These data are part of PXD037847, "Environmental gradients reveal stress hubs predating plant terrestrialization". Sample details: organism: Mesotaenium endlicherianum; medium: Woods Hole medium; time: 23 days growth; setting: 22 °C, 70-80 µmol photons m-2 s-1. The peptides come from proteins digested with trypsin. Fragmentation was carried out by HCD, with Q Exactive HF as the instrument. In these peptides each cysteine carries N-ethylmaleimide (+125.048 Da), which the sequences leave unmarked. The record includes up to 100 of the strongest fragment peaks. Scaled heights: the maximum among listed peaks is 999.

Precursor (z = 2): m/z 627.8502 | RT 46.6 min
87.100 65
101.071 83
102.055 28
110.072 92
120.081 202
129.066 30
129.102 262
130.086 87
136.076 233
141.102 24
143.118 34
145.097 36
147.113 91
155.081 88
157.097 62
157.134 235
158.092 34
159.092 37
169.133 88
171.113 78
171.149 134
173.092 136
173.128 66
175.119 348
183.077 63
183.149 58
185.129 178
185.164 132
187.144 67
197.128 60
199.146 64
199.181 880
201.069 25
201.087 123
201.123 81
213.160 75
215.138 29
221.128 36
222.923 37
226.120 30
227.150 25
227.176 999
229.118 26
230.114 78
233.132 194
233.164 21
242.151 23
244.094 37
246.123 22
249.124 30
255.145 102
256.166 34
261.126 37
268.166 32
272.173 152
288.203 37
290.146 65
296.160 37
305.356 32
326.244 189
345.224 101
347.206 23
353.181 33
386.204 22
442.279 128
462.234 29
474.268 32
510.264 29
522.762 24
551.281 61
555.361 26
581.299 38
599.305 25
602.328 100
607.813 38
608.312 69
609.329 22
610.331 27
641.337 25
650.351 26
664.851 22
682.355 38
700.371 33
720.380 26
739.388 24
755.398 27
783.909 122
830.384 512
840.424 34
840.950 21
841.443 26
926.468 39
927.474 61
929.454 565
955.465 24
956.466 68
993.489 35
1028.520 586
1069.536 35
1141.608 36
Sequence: LLVVCQEGLR (secure)
Formula: C55H95N15O16S
Share of listed intensity explained: 51%
Bond coverage: 9 of 9
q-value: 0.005
Neutral mass: 1253.686 Da
Residues the ladder does not order: none
Peaks accounted for: 101.071 imm(Q) | 102.055 imm(E) | 143.118 internal GL-28 | 158.092 y1-17 | 171.113 internal GL | 171.149 internal VV-28 | 175.119 y1 | 185.164 internal LV-28 | 199.146 internal VV | 199.181 a2 | 213.160 internal LV | 227.176 b2 | 288.203 y2 | 326.244 b3 | 345.224 y3 | 474.268 y4 | 602.328 y5 | 830.384 y6 | 929.454 y7 | 1028.520 y8 | 1141.608 y9